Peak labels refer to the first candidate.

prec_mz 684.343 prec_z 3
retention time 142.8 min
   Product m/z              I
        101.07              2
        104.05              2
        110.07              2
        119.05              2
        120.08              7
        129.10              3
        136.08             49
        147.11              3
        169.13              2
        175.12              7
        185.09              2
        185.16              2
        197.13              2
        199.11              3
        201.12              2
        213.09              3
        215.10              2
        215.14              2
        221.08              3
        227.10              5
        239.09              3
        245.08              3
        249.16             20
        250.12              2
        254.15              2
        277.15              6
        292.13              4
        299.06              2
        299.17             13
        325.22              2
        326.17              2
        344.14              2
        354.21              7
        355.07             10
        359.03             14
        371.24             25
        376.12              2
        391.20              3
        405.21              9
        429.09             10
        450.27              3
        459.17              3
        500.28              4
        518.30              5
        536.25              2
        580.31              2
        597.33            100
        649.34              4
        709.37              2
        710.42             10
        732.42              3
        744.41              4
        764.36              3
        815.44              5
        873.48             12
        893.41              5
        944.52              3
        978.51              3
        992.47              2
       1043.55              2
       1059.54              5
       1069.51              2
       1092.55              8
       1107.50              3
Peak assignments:
175.12 → y1
371.24 → y3
500.28 → y4
597.33 → y5
299.17 → y5^2
710.42 → y6
873.48 → y7
277.15 → b2
764.36 → b6
354.21 → y3-17
580.31 → y5-17
249.16 → a2
169.13 → int PV-28
197.13 → int PV
199.11 → int PE-28
215.10 → int VD
227.10 → int PE
245.08 → int DE
326.17 → int EPV
344.14 → int VDE
104.05 → Imm-M
136.08 → Imm-Y
ID: IYELMNAVDEYIPEPVR
ID confidence: confident
PTMs: none
Elemental formula: C93H143N21O29S
Calculated mass: 2050.0081 Da
Backbone bonds with an ion: 8 of 16
Residues the ladder does not order: I1-Y2, E3-N6, A7-E10, P15-V16

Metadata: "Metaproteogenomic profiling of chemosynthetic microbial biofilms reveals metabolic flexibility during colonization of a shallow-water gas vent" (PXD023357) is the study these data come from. Sample details: organism: microbial mat metagenome (Epsilon- and Gammaproteobacteria); material: filamentous microbial biofilm; setting: shallow-water marine gas vent, about 3 m depth; extract: total protein, Laemmli buffer and urea, in-gel trypsin digest; method: label-free nanoLC-MS/MS, C18, Q Exactive HF, data-dependent acquisition. Cleaved with trypsin.